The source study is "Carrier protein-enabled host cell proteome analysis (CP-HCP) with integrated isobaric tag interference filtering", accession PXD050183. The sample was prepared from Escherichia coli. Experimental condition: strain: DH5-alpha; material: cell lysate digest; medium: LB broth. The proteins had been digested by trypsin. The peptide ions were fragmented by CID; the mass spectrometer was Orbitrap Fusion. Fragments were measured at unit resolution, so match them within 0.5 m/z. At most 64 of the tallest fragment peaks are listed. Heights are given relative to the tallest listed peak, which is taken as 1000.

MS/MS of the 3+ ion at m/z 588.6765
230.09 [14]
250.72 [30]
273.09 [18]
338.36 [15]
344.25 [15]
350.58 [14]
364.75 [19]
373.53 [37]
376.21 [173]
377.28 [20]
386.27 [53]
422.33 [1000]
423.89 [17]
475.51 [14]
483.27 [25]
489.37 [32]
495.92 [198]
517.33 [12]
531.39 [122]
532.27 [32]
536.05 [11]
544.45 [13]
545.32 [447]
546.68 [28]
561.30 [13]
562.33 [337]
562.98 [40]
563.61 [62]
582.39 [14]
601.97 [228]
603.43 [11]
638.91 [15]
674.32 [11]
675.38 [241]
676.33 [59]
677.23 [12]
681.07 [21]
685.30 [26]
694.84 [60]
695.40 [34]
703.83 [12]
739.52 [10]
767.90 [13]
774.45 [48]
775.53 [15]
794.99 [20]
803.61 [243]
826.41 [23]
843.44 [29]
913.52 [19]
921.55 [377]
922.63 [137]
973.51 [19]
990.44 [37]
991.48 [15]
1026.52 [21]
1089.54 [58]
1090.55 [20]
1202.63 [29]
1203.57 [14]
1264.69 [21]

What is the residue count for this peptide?
Number of residues: 10.

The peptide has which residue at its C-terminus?
K, that is, lysine.

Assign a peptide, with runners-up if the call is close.
[TMT6plex]-RNPMDFVLWK[TMT6plex]
Assignment confidence: 99%

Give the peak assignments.
b2(2+)	250.72
y1	376.21
y1 iso1	377.28
b1	386.27
b5(2+)	422.33
b2-17	483.27
b6(2+)	495.92
b7(2+)	545.32
y2	562.33
b8(2+)	601.97
y3	675.38
y3 iso1	676.33
b9(2+)	694.84
y4	774.45
y4 iso1	775.53
b5-17	826.41
b5	843.44
y5	921.55
y5 iso1	922.63
b6	990.44
b6 iso1	991.48
b7	1089.54
b7 iso1	1090.55
b8	1202.63
b8 iso1	1203.57
y8	1264.69

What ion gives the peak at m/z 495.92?
For m/z 495.92, the assignment is b6(2+): the first 6 residues (RNPMDF), charge 2+.

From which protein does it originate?
Cysteine--tRNA ligase (cysS, Q8XCT9), residues 176 to 185.